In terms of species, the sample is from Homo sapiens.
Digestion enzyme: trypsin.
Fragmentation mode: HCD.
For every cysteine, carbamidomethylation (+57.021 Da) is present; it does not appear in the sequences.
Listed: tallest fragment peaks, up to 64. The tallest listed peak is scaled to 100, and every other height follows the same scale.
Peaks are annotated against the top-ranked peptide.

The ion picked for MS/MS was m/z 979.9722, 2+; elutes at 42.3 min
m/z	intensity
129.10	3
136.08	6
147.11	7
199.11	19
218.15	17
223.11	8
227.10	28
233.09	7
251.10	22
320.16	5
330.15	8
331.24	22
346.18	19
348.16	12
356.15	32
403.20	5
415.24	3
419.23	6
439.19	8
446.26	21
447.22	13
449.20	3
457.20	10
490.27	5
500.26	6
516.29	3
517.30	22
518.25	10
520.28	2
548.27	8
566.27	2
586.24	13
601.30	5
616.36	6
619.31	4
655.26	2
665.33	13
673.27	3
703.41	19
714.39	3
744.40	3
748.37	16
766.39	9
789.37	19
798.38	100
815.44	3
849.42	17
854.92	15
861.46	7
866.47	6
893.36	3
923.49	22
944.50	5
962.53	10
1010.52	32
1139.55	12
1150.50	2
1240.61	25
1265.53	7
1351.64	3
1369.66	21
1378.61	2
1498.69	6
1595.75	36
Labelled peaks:
- 147.11: y1
- 218.15: y2
- 331.24: y3
- 446.26: y4
- 517.30: y5
- 616.36: y6
- 703.41: y7
- 866.47: y8
- 923.49: y9
- 1010.52: y10
- 1240.61: y12
- 1369.66: y13
- 1498.69: y14
- 1595.75: y15
- 798.38: y15²⁺
- 854.92: y16²⁺
- 251.10: b2
- 129.10: y1-H2O
- 1351.64: y13-H2O
- 789.37: y15-H2O²⁺
- 233.09: b2-H2O
- 346.18: b3-H2O
- 223.11: a2
- 199.11: int(PE-CO)
- 227.10: int(PE)
- 356.15: int(PEE)
- 457.20: int(PEET)
- 586.24: int(PEETE)
- 673.27: int(PEETES)
- 136.08: imm(Y)
Sequence: YSIPEETESGYSVAN[Deamidated]LAK, almost certain
Modifications: deamidation on N15
Theoretical neutral mass: 1957.9157 Da
Error: +7.2 ppm
Organism: Homo sapiens
Precursor neutral mass: 1957.930 Da
Residues the ladder does not order: Y1-S2, T7-E8